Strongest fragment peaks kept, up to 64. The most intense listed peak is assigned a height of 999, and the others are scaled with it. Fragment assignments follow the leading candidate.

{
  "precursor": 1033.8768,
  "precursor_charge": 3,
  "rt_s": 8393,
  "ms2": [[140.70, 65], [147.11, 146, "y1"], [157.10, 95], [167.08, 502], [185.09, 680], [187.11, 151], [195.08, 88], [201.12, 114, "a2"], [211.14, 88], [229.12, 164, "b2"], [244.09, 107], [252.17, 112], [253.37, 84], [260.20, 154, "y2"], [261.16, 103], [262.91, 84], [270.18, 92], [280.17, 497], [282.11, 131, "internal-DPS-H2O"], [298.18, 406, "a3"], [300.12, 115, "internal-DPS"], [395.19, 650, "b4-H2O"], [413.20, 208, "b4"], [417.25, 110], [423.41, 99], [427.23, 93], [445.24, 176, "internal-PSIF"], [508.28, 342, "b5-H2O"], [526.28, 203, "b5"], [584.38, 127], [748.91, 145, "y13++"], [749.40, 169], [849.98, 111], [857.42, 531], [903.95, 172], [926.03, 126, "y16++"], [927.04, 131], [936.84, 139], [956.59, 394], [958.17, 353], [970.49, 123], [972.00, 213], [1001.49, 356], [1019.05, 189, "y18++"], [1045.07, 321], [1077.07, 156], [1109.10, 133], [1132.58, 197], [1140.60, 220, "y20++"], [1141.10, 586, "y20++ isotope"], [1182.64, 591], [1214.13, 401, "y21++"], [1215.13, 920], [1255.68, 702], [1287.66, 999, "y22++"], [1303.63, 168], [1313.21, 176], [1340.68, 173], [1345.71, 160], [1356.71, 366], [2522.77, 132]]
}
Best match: LDPSIFFQDADQLIRPSTAYVM[+15.9949]TTLLK (fairly confident, 90%)
Modified residues: oxidation on M22
Monoisotopic mass: 3098.5998 Da
Bonds covered: 10 of 26
Species: Bdellovibrio bacteriovorus
Precursor neutral mass: 3098.609 Da

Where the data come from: Sample details: organism: Bdellovibrio bacteriovorus; material: cells; extract: whole cell extract; method: Q Exactive, HCD, 120 min gradient. Peptides were produced with trypsin as the protease. Fragmentation used: HCD.